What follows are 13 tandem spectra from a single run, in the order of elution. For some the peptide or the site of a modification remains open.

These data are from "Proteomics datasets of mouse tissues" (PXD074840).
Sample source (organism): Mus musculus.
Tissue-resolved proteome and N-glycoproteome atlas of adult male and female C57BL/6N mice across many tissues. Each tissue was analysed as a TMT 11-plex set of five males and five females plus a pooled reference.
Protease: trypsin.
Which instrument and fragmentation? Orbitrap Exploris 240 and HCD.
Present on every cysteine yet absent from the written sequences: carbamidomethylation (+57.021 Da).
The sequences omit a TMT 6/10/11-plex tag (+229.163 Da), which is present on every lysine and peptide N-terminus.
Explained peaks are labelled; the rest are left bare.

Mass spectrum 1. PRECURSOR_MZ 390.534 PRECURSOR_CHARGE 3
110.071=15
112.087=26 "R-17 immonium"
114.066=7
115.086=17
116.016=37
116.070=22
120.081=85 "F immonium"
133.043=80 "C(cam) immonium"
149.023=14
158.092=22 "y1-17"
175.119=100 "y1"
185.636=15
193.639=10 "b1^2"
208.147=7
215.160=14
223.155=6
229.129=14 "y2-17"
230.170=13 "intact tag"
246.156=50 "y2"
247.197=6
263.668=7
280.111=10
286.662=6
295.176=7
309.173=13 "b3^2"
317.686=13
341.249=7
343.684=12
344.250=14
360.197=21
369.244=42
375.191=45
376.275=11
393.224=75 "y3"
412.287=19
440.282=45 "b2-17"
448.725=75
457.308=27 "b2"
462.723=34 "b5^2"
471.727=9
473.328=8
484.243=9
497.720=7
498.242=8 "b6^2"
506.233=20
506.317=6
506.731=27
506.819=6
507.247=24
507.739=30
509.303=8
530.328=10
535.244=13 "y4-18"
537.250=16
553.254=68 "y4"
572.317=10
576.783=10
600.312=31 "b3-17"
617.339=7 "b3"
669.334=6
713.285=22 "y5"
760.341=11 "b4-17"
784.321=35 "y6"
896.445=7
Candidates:
* RACCFAR: 0.99

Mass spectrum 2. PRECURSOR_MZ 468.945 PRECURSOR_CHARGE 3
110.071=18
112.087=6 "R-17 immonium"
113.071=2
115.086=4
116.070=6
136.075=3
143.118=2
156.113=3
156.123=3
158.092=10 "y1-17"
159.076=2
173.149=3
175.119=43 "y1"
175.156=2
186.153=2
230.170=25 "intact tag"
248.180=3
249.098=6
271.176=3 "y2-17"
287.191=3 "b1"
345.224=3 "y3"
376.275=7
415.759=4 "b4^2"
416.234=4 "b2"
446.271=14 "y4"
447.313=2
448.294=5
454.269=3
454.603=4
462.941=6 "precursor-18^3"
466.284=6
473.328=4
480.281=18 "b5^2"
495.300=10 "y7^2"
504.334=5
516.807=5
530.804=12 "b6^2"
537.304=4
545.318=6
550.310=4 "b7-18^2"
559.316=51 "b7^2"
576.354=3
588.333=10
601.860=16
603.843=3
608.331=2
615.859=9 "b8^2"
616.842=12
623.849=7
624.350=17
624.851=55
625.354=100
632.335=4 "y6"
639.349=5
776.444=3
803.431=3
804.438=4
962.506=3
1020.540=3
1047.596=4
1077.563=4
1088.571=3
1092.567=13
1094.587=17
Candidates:
* GEKGETGLR: 0.99

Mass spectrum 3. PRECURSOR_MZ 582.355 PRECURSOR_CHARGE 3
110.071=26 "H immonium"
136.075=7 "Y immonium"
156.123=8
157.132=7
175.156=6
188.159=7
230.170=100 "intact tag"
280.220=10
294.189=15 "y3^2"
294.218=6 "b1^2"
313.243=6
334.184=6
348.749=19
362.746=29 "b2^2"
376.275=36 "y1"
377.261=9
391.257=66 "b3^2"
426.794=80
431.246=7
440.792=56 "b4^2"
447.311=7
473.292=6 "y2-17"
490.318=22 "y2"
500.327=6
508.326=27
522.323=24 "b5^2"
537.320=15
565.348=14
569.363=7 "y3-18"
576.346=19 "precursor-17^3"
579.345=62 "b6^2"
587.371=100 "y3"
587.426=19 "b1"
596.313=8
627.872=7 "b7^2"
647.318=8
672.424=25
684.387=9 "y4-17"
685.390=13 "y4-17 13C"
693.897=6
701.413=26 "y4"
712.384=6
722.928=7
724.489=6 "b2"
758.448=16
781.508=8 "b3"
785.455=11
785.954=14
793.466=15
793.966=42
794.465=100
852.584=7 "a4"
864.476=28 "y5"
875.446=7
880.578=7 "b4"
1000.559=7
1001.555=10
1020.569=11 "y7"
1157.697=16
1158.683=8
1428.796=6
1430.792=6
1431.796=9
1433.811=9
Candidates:
* KHGVYNPNK at M+1: 0.90

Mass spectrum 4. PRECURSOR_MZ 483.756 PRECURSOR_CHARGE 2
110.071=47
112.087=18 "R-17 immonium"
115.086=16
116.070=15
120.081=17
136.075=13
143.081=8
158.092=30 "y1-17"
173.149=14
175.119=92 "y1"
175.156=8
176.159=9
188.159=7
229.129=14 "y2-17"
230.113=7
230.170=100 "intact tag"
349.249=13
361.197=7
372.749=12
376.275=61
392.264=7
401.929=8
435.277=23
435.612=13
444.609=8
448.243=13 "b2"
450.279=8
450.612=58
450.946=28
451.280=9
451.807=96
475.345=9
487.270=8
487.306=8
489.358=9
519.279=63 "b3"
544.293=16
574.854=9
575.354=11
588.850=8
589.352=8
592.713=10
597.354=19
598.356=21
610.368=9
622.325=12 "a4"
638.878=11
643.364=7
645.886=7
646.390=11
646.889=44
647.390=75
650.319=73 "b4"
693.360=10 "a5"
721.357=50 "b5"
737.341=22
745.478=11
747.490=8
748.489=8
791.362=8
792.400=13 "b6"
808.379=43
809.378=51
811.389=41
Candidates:
* SMAMAAR: 0.95

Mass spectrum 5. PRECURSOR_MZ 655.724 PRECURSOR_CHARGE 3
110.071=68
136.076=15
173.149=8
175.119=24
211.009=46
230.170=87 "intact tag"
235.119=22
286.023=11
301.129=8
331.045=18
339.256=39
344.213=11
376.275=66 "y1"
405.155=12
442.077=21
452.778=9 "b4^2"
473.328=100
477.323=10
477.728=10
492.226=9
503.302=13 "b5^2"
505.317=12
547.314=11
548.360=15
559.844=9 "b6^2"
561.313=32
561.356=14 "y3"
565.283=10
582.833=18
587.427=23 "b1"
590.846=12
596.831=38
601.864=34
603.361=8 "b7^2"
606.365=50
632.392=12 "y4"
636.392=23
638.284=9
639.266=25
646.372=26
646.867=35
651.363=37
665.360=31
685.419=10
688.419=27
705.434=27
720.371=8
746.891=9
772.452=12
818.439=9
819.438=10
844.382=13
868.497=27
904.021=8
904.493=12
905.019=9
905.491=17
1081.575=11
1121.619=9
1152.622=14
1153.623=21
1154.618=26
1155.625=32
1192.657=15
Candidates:
* KTSETLSQAGQK: 0.90

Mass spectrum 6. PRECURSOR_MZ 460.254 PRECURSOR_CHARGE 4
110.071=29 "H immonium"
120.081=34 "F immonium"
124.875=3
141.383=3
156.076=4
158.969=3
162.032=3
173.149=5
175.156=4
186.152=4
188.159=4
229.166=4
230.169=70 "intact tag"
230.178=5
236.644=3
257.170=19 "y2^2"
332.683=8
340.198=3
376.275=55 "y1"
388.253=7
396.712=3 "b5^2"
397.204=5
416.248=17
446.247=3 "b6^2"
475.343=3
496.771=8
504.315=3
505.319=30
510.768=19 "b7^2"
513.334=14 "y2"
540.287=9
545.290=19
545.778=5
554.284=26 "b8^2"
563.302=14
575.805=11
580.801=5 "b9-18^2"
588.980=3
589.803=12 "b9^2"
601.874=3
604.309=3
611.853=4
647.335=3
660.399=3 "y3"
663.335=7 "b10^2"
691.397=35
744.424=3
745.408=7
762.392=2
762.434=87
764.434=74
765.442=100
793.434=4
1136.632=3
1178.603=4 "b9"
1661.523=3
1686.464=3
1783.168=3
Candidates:
* YREGGVESAFHK: 0.99

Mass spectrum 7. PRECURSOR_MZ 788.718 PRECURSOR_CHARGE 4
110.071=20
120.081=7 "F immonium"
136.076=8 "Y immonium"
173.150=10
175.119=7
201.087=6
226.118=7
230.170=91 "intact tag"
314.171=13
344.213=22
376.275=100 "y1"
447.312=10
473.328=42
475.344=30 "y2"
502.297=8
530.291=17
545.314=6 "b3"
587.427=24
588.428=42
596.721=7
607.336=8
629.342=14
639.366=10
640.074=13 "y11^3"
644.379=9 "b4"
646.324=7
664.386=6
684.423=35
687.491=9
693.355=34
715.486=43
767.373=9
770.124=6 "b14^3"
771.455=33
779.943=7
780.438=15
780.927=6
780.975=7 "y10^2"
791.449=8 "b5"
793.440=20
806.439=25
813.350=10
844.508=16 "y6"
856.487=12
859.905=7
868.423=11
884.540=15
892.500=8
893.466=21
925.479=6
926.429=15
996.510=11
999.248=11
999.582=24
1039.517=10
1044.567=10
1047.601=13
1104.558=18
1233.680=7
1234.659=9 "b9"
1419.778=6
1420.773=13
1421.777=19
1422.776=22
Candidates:
* ESVVFVQTDKPVYKPGQSVK: 0.90

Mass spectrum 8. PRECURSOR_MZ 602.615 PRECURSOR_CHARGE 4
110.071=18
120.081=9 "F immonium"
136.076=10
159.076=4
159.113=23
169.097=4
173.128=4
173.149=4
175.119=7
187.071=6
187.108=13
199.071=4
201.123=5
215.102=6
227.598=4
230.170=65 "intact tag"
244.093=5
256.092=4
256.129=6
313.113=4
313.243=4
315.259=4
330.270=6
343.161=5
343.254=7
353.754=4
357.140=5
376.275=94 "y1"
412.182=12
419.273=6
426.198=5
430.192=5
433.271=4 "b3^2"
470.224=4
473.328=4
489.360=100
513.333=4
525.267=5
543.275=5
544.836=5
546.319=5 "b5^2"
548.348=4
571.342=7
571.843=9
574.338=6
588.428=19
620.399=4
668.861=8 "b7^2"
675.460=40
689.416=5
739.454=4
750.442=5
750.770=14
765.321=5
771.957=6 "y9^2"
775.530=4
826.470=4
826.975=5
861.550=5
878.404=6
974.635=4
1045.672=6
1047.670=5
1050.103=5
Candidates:
* FKMPEMNIKPQK: 0.90

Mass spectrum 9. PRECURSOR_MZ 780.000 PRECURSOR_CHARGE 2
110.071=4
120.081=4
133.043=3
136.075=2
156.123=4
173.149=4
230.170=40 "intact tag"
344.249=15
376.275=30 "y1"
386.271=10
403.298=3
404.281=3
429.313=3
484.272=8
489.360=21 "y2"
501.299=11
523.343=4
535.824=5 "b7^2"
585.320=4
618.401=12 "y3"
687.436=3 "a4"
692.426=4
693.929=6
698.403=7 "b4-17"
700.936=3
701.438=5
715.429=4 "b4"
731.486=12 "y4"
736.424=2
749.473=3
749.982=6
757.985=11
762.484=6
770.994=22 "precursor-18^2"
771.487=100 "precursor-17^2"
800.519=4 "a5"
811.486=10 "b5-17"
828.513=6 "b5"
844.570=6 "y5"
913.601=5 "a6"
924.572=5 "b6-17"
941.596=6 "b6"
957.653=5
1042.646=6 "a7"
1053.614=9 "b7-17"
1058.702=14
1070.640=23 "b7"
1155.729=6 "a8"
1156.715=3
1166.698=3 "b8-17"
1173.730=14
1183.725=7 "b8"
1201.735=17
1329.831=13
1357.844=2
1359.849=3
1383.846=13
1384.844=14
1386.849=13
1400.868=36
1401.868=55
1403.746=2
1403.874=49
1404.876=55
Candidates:
* SRLELLELK: 0.60
* RSLELLELK: 0.35

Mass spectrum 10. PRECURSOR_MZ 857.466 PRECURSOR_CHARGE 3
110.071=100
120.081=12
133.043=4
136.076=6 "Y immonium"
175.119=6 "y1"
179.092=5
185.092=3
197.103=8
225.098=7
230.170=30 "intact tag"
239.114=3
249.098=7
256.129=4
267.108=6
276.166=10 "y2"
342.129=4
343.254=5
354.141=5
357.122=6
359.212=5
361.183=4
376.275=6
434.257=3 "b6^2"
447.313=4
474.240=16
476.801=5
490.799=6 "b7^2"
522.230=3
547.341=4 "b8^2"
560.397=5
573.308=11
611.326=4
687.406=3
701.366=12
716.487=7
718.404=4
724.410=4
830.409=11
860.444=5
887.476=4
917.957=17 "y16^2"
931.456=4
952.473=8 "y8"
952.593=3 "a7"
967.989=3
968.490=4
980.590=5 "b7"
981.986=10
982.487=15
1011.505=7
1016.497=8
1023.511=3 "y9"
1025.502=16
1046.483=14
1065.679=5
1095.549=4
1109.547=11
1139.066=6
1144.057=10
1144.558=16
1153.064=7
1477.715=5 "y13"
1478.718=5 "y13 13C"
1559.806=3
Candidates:
* GRPVPMLIPDELAPTYSLDTR: 0.90

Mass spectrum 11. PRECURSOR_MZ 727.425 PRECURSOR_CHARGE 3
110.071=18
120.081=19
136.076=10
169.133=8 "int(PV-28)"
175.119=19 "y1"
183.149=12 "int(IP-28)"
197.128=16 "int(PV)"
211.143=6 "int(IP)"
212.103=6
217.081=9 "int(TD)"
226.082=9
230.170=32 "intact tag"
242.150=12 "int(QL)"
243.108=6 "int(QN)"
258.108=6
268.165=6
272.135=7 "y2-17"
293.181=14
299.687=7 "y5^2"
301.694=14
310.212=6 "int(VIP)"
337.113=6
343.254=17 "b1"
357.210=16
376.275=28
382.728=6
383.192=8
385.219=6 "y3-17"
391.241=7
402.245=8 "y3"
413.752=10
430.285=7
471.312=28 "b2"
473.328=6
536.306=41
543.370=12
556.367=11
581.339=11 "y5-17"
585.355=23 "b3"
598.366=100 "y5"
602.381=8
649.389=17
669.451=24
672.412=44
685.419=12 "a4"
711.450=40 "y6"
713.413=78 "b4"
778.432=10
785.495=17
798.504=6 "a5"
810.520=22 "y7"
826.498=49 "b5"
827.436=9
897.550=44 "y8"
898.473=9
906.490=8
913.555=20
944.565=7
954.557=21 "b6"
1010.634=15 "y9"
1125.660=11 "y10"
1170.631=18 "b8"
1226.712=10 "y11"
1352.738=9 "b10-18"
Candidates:
* LQNQLQTDLSVIPVINR: 0.99

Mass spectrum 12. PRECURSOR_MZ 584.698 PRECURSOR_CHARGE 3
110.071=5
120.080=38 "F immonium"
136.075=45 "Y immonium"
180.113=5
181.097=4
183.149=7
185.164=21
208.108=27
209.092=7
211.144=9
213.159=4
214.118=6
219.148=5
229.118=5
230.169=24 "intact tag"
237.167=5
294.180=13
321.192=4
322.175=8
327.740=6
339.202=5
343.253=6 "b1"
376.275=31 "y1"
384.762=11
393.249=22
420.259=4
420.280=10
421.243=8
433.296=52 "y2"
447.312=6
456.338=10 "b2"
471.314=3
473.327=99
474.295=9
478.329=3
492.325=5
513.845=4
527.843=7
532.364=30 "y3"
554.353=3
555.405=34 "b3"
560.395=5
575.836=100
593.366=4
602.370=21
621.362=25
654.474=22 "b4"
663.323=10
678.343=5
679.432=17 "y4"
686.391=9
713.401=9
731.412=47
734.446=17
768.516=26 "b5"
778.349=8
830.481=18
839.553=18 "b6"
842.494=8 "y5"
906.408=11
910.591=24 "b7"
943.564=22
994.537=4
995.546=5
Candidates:
* ILVVNAAYFVGK: 0.99
Another precursor seems to contribute: MLFLLGADGGCITR/3 at m/z 584.98, with b2 474.295, b3 621.362, y6 663.323, b4 734.446, y7 778.349, y9 906.408

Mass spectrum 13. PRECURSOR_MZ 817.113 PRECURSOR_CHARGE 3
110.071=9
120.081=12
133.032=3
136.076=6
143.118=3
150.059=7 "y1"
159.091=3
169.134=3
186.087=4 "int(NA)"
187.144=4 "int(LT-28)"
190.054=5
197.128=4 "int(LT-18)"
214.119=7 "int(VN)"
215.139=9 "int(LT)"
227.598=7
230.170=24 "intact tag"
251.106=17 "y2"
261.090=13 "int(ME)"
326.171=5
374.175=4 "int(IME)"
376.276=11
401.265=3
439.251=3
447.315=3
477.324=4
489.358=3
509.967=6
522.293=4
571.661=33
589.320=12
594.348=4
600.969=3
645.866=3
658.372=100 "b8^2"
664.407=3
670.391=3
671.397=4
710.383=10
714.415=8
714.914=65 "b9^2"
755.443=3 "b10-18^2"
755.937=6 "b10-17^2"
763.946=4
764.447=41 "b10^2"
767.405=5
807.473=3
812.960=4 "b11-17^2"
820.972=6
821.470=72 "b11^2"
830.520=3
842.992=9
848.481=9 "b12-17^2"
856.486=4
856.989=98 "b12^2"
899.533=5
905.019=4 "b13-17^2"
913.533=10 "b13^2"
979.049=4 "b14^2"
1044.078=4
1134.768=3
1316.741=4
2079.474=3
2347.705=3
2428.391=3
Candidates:
* ALKNNSNDIVNAIMELTM: 0.99